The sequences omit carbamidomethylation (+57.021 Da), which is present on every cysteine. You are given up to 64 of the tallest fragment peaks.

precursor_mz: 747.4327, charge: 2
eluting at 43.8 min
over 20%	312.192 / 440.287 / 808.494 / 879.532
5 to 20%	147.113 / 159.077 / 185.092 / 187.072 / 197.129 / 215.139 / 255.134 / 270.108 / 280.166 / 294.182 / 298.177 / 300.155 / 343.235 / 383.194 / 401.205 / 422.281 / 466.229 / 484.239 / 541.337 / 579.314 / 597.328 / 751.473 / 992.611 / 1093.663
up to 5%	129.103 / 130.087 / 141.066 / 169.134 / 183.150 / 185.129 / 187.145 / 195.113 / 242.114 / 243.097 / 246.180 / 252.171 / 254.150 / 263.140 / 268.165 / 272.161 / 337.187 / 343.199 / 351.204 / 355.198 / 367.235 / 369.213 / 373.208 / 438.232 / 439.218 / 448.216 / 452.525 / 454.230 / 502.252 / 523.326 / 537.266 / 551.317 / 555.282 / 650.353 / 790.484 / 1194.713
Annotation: y1-H2O at 129.103, y1-NH3 at 130.087, y1 at 147.113, a2 at 159.077, int(PV-CO) at 169.134, int(AL) at 185.129, b2 at 187.072, int(LT-CO) at 187.145, int(PP) at 195.113, int(PV) at 197.129, int(LT) at 215.139, y2 at 246.180, int(GPL) at 268.165, a3 at 272.161, int(PPV) at 294.182, b3 at 300.155, int(PLT) at 312.192, int(TLAG) at 343.199, y3 at 343.235, y7-H2O²⁺ at 367.235, int(GPLT) at 369.213, a4 at 373.208, b4-H2O at 383.194, b4 at 401.205, y4 at 440.287, b5-H2O at 484.239, b5 at 502.252, y5-H2O at 523.326, y5 at 541.337, b6-H2O at 597.328, y7 at 751.473, y8-H2O at 790.484, y8 at 808.494, y9 at 879.532, y10 at 992.611, y11 at 1093.663, y12 at 1194.713
Likeliest peptide: N[+0.9840]ALTTLAGPLTPPVK
Probability: 99%
PTMs: deamidation on N1 | Matched intensity: 76% | Protein: Negative elongation factor A (NELFA, Q9H3P2) | Location: 147-161 | Observed mass: 1492.851 Da

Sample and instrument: The sample under study is from Homo sapiens. Proteins were proteolysed with trypsin. Fragmentation: HCD.